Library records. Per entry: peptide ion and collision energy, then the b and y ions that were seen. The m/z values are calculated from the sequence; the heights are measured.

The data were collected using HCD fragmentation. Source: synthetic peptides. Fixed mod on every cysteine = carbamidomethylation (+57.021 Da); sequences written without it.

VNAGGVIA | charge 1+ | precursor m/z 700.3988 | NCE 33
(203.139,0.17) y2+
(214.119,0.60) b2+
(285.156,0.70) b3+
(399.199,1.00) b5+
(498.267,0.47) b6+
(611.351,0.08) b7+

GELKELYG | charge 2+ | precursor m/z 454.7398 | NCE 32
(187.071,0.50) b2+
(239.103,0.60) y2+
(300.155,0.17) b3+
(352.187,0.02) y3+
(428.250,0.15) b4+
(481.229,0.03) y4+
(557.293,0.59) b5+
(609.324,0.25) y5+
(670.377,1.00) b6+
(722.408,0.20) y6+
(833.440,0.02) b7+

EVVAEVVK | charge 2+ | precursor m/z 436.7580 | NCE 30
(147.113,0.23) y1+
(229.118,0.13) b2+
(246.181,0.27) y2+
(273.168,0.01) y5++
(322.703,0.10) y6++
(328.187,0.02) b3+
(345.250,0.18) y3+
(399.224,0.22) b4+
(474.292,0.30) y4+
(545.329,1.00) y5+
(644.398,0.66) y6+
(743.466,0.02) y7+

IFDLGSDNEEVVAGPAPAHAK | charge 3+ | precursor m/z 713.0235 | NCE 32
(147.113,0.04) y1+
(218.150,0.03) y2+
(261.160,0.23) b2+
(346.198,0.23) y7++
(355.209,0.15) y3+
(374.709,0.10) y8++
(376.187,0.53) b3+
(410.227,0.03) y9++
(489.271,0.02) b4+
(523.299,0.68) y5+
(546.292,0.04) b5+
(594.336,0.10) y6+
(691.389,0.56) y7+
(695.360,0.03) y14++
(748.410,0.97) y8+
(796.389,0.02) y16++
(819.447,1.00) y9+
(824.900,0.09) y17++
(881.442,0.07) y18++
(918.516,0.47) y10+
(938.955,0.15) y19++
(991.437,0.11) b9+
(1012.490,0.03) y20++
(1017.584,0.17) y11+
(1120.479,0.26) b10+
(1146.627,0.08) y12+
(1219.548,0.11) b11+
(1389.712,0.02) y14+

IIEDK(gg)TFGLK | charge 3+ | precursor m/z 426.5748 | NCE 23
(147.113,0.17) y1+
(227.175,0.59) b2+
(232.647,0.02) y4++
(260.197,0.04) y2+
(283.171,0.02) y5++
(317.218,0.26) y3+
(356.218,0.04) b3+
(357.195,0.04) b5++
(404.240,0.15) y6++
(407.719,0.05) b6++
(461.753,0.17) y7++
(464.287,0.31) y4+
(471.245,0.04) b4+
(526.275,0.82) y8++
(565.334,0.21) y5+
(582.817,1.00) y9++
(807.472,0.03) y6+
(922.499,0.07) y7+
(1018.520,0.02) b8+
(1051.542,0.03) y8+

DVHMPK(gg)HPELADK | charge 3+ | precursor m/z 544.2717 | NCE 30
(147.113,0.50) y1+
(215.103,0.05) b2+
(262.140,0.12) y2+
(333.177,0.13) y3+
(336.682,0.37) y6++
(352.162,0.71) b3+
(405.211,0.05) y7++
(446.261,0.17) y4+
(480.229,0.20) b7++
(483.202,0.23) b4+
(574.807,1.00) y9++
(575.304,0.62) y5+
(593.277,0.11) b9++
(640.327,0.79) y10++
(649.819,0.07) b10++
(672.356,0.76) y6+
(685.338,0.15) b11++
(708.856,0.39) y11++
(742.851,0.21) b12++
(809.415,0.08) y7+
(959.452,0.15) b7+
(1148.606,0.14) y9+

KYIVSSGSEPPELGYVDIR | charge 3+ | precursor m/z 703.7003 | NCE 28
(175.119,0.05) y1+
(288.203,0.48) y2+
(403.230,0.04) y3+
(405.250,0.05) b3+
(502.298,0.09) y4+
(504.318,0.10) b4+
(524.769,0.02) b10++
(531.285,0.09) y9++
(573.295,0.02) b11++
(579.811,1.00) y10++
(591.350,0.01) b5+
(637.817,0.02) b12++
(665.362,0.11) y5+
(694.359,0.01) b13++
(722.383,0.51) y6+
(735.404,0.02) b7+
(822.436,0.07) b8+
(835.467,0.19) y7+
(951.478,0.58) b9+
(964.510,0.07) y8+
(1048.531,0.04) b10+
(1061.563,0.32) y9+
(1158.615,0.12) y10+
(1274.626,0.07) b12+